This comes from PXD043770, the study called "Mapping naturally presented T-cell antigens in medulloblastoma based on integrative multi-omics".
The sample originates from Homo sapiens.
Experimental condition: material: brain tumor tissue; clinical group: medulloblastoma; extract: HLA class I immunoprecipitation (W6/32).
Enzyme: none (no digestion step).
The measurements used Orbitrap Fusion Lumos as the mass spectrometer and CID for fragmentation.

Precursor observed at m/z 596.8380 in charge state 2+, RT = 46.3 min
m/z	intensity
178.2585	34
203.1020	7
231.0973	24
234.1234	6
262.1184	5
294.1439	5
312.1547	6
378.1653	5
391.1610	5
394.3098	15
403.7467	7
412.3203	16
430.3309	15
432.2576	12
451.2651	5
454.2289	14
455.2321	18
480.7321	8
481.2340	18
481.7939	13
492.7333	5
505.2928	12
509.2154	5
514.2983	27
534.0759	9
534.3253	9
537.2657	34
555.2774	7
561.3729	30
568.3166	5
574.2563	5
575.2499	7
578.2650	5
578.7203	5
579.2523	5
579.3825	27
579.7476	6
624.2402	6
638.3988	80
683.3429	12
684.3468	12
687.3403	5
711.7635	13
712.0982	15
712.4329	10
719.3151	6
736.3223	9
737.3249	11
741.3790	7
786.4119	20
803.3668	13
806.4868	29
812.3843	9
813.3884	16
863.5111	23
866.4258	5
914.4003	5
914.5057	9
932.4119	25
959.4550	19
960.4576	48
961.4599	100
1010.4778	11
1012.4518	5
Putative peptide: ETVGPAPPGVLR (prob. 0.90)
Monoisotopic mass: 1191.6612 Da
Precursor mass error: +0.2 ppm
Matched intensity: 25%
Organism: Homo sapiens
Observed mass: 1191.661 Da
Fragment ions:
- y6, 638.40
- y8 +PA, 806.49
- y8^2+, 403.75
- y9 +G, 863.51
- y9^2+, 432.26
- y10^2+ +V, 481.79
- b2 +ET, 231.10
- b6, 555.28
- b3-H2O, 312.15
- b6-H2O, 537.27
- a2, 203.10